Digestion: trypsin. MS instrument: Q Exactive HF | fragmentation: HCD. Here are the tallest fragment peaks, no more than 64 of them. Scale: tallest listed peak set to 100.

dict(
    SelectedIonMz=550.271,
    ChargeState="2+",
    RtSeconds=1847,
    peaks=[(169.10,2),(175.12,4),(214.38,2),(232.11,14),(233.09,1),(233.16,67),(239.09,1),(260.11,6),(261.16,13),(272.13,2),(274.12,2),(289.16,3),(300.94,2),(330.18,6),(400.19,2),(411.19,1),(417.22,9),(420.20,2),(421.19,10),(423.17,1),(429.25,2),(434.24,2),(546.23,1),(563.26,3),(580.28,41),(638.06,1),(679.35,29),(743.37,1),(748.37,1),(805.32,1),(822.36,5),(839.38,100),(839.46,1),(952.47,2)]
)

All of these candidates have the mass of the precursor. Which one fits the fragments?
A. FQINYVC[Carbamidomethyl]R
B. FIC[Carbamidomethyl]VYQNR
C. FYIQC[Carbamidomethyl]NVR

Option: B; peptide: FIC[Carbamidomethyl]VYQNR. Matched b and y ions: 2 for A, 10 for B and 2 for C.

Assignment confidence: 0.99
Annotation: 839.38 is y6; 233.16 is a2; 580.28 is y4; 679.35 is y5; 232.11 is internal C[Carbamidomethyl]V-CO; 261.16 is b2; 421.19 is b3; 417.22 is y3; 260.11 is internal C[Carbamidomethyl]V; 822.36 is y6-NH3; 175.12 is y1; 289.16 is y2; 563.26 is y4-NH3; 420.20 is y6++; 400.19 is y3-NH3; 272.13 is y2-NH3; 274.12 is internal IC[Carbamidomethyl]; 952.47 is y7; 423.17 is internal C[Carbamidomethyl]VY